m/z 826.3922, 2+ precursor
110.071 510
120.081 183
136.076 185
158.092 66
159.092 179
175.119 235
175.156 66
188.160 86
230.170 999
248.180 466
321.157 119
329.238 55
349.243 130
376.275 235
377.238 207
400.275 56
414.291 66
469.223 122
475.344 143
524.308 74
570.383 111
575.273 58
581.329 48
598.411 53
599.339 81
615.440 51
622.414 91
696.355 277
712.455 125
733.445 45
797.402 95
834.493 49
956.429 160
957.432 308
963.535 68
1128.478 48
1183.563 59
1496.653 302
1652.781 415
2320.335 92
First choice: [+229.1629]-FFGN[+0.9840]TWAEMYR (99%)
Calculated mass: 1650.7704 Da | Intensity explained: 47% | Bond coverage: 7 of 10 | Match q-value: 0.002 | From protein: Aldo-keto reductase family 7 member A3 (AKR7A3, O95154) | Taxon: Homo sapiens | Observed mass: 1650.770 Da | Order not fixed by the main ion series: W6-E8, M9-Y10
Marked peaks: 175.119 is y1, 469.223 is y3, 956.429 is y7, 1128.478 is y9, 377.238 is b1, 524.308 is b2, 581.329 is b3, 696.355 is b4, 797.402 is b5, 1183.563 is b8, 158.092 is y1-NH3, 321.157 is y2-NH3, 349.243 is a1, 120.081 is Imm-F, 136.076 is Imm-Y, 159.092 is Imm-W, 230.170 is tag ion

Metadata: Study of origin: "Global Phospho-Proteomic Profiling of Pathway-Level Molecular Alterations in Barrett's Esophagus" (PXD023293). Sample species: Homo sapiens. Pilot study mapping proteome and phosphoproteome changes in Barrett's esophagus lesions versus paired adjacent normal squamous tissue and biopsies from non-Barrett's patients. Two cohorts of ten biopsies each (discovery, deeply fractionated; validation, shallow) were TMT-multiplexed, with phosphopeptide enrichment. Sample conditions: material: esophageal biopsy; multiplexed: Barrett's esophagus, paired adjacent normal and non-Barrett's control biopsies. Cleaved with trypsin. The instrument in this experiment was Q Exactive HF-X. Peaks come from MaxQuant's processed lists, in which most multiply charged fragments are given as 1+.